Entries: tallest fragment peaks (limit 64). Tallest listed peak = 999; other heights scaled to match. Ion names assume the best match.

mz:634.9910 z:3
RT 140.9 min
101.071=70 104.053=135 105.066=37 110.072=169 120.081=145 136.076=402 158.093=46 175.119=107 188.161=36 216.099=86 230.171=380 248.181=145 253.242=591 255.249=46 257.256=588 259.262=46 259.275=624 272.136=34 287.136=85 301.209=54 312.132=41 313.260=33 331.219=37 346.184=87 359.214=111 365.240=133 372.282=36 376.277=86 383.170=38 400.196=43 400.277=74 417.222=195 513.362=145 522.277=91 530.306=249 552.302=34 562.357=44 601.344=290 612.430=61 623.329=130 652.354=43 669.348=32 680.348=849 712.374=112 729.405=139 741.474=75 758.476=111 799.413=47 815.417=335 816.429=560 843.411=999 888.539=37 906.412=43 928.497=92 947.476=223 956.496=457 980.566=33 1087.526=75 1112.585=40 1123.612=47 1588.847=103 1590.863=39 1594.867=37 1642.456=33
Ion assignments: 101.071 imm(Q); 104.053 imm(M); 136.076 imm(Y); 158.093 y1-NH3+; 175.119 y1+; 216.099 internal SQ; 230.171 tag ion; 272.136 y2-NH3+; 287.136 internal SQA; 331.219 a1+; 346.184 y3+; 359.214 b1+; 400.196 y4-NH3+; 417.222 y4+; 522.277 b2+; 530.306 y5+; 601.344 y6+; 623.329 b3+; 652.354 a4+; 680.348 b4+; 712.374 y7-NH3+; 729.405 y7+; 799.413 y8-NH3+; 815.417 a5+; 816.429 y8+; 843.411 b5+; 928.497 a6+; 947.476 y9+; 956.496 b6+
Proposed peptide: (+229.16)-EYTGYLMSQAIAGNR
Match probability: 99%
PTMs: a TMT 6/10/11-plex tag on the N-terminus | Elemental formula: C80[13C]4H132N21[15N]O26S | Theoretical neutral mass: 1901.9508 Da | Share of listed intensity explained: 62% | Source protein: Uncharacterized protein (MGAL_10B022570, A0A8B6FWD5) | Position in protein: 30-44 | Measured neutral mass: 1901.951 Da | Residues whose order the peaks leave open: G13-N14

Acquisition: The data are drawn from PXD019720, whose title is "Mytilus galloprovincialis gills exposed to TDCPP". Sample source (organism): Mytilus galloprovincialis. Experimental condition: run type: fraction series; material: gills; mixed conditions: control, solvent control (acetone) and TDCPP 10 µg/L at 7 and 28 days; extract: high pH reversed-phase peptide fraction; fraction: fraction 8. Digested with trypsin. The measurements were made on LTQ Orbitrap Elite.